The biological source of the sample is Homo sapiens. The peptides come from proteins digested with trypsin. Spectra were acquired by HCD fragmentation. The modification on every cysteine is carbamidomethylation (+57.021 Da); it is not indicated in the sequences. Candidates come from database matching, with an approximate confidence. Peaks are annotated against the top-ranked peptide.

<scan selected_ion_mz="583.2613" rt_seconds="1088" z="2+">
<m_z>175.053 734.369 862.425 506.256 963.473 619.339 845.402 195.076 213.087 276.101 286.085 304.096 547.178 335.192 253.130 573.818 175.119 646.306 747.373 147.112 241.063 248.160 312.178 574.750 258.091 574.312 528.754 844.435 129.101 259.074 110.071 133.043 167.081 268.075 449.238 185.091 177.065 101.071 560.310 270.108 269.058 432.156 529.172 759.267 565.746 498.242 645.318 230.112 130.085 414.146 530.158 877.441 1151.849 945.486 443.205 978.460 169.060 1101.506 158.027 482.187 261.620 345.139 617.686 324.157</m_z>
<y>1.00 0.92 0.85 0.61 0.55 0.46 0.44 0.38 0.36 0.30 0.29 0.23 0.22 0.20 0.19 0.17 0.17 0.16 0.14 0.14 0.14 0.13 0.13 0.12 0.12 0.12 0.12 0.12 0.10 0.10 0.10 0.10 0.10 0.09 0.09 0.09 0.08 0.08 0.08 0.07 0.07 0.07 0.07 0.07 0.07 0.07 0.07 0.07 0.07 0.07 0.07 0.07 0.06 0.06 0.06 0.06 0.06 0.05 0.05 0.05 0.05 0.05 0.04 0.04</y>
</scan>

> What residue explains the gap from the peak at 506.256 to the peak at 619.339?
Observed difference: 113.083. Matching residue: leucine or isoleucine (L/I). Residue mass: 113.084.

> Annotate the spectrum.
147.11 -> y1 +K | 248.16 -> y2 +T | 335.19 -> y3 +S | 449.24 -> y4 +N | 506.26 -> y5 +G | 619.34 -> y6 +L | 734.37 -> y7 +D | 862.43 -> y8 +Q | 963.47 -> y9 +T | 304.10 -> b2 +(+42.01)-CT | 432.16 -> b3 +Q | 547.18 -> b4 +D | 129.10 -> y1-H2O | 130.09 -> y1-NH3 | 845.40 -> y8-NH3 | 286.09 -> b2-H2O | 414.15 -> b3-H2O | 529.17 -> b4-H2O | 530.16 -> b4-NH3 | 175.05 -> a1 | 276.10 -> a2 | 574.75 -> prec-NH3 2+ | 230.11 -> internal-TQ | 345.14 -> internal-TQD | 101.07 -> immonium Q | 133.04 -> immonium C(cam)

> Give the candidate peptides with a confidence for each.
(+42.01)-CTQDLGNSTK
Assignment confidence: almost certain, 99%

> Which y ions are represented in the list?
y1, y2, y3, y4, y5, y6, y7, y8 and y9.

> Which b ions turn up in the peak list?
b2, b3 and b4.